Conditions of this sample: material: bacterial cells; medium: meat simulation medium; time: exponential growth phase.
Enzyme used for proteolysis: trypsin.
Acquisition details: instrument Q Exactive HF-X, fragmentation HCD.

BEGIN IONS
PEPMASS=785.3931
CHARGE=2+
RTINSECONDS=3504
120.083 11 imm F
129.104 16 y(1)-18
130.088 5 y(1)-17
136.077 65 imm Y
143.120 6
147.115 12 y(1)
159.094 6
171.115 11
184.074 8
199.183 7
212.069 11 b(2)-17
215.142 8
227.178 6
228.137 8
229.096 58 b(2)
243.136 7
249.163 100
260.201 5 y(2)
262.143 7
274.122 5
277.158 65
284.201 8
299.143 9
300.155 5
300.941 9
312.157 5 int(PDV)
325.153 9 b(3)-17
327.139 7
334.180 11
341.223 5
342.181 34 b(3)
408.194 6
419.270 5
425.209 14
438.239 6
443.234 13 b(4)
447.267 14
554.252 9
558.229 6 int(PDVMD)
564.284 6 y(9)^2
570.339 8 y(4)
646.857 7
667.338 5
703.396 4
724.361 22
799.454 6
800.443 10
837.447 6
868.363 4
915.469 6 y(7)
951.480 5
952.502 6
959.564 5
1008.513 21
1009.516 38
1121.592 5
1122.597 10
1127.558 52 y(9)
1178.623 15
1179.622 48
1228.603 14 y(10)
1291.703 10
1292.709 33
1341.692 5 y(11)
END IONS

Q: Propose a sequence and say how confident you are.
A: NNLTPDVMDFYLK - 99%
Likely interfering peptide: YIIGLGNIGLEYDK (2+), giving y(2) 262.143, b(2) 277.158, y(3) 425.209, b(4) 447.267, y(4) 554.252, y(5) 667.338, y(6) 724.361, y(7) 837.447, y(9) 1008.513, y(10) 1121.592, y(11) 1178.623, y(12) 1291.703